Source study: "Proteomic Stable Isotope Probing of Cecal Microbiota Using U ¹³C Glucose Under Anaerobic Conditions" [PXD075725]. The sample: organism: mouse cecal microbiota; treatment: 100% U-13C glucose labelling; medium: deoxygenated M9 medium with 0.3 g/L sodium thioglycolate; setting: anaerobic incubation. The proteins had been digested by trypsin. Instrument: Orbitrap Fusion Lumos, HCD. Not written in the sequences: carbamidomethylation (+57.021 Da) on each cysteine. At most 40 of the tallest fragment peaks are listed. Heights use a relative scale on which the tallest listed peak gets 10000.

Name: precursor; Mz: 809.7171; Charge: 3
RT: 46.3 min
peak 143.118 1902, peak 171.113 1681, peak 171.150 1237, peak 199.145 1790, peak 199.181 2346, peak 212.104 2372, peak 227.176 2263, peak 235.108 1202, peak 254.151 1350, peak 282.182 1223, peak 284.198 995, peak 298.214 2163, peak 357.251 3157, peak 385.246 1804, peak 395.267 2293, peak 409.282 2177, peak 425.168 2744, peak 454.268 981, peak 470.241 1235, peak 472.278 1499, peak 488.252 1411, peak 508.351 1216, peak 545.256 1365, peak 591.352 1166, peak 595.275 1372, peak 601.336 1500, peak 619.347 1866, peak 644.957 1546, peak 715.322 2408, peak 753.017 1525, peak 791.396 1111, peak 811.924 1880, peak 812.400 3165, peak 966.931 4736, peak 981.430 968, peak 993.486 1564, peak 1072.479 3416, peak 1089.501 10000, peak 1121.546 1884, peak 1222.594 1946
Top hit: AVLPNPQDLGENYHGETSIGCR
Estimated confidence: 60%
Neutral mass: 2426.129 Da
Annotation:
966.93,y17(2+)
1072.48,y19(2+)
715.32,y19(3+)
753.02,y20(3+)
171.11,b2
284.20,b3
143.12,a2